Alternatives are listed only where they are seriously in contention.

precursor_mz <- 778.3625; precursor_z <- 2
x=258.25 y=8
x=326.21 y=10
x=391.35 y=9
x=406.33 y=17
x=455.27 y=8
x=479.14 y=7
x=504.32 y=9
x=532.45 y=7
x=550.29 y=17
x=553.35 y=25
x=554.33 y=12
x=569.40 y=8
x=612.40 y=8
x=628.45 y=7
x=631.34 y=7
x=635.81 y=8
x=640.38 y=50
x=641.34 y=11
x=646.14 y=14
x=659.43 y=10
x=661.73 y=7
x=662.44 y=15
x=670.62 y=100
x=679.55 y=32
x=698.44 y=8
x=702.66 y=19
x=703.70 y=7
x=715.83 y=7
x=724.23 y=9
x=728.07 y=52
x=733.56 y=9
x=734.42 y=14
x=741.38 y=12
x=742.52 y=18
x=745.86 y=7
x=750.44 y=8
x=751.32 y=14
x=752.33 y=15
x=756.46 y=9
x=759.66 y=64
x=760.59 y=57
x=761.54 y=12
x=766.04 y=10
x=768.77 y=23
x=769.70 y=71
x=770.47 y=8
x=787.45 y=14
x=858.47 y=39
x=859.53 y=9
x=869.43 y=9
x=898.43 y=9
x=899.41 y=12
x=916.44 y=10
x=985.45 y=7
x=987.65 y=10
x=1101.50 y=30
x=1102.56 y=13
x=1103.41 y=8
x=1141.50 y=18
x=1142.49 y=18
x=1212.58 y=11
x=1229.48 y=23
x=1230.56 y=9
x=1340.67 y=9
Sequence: TPQQNEAFSFMQK - 99%
Modifications: none | Intensity explained: 49% | Bonds covered: 10 of 12 | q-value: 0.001 | Species: Bacteroides thetaiotaomicron | Observed mass: 1554.710 Da | Residues the ladder does not order: M11-K13
Fragment matches: 406.33 (y3), 553.35 (y4), 640.38 (y5), 787.45 (y6), 858.47 (y7), 987.65 (y8), 1101.50 (y9), 1229.48 (y10), 679.55 (y11²⁺), 728.07 (y12²⁺), 455.27 (b4), 569.40 (b5), 698.44 (b6), 916.44 (b8), 258.25 (y2-NH3), 1212.58 (y10-NH3), 1340.67 (y11-NH3), 751.32 (b7-H2O), 752.33 (b7-NH3), 898.43 (b8-H2O), 899.41 (b8-NH3), 985.45 (b9-H2O), 741.38 (a7), 769.70 (parent-H2O²⁺), 554.33 (y4 iso1), 641.34 (y5 iso1), 859.53 (y7 iso1), 1102.56 (y9 iso1), 1230.56 (y10 iso1)

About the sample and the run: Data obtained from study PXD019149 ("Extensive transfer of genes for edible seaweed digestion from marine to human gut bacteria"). Species: Bacteroides thetaiotaomicron. The sample: strain: 3731. The digestion used trypsin. Mass spectrometer: LTQ Orbitrap Classic. Low-resolution MS/MS; allow 0.5 m/z on fragment masses.